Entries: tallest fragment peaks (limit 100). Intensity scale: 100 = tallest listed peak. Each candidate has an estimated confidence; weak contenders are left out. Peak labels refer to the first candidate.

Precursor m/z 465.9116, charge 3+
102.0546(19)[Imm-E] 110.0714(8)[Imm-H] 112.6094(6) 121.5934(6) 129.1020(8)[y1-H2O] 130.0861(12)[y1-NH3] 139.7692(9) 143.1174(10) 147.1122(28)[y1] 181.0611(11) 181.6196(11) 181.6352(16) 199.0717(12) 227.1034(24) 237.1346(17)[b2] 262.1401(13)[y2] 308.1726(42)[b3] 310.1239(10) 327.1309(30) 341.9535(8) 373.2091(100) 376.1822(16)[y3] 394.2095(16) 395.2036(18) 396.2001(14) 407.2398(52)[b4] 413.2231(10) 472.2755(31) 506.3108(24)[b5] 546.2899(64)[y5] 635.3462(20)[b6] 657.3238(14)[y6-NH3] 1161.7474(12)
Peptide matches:
1. VHAVVESQGLNDK 99%
Modifications: none; Monoisotopic mass: 1394.7154 Da; Error: -1.7 ppm; Intensity explained: 49%; Bonds covered: 9 of 12; Precursor neutral mass: 1394.713 Da; Cleavage: one end was not made by the enzyme; Order not shown by the fragments: V1-H2, S7-Q8, G9-L10

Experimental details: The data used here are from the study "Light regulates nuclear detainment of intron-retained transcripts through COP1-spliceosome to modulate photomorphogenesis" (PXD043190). Species of origin: Arabidopsis thaliana. The protease here was trypsin. The instrument was Orbitrap Fusion, and the fragmentation method was HCD.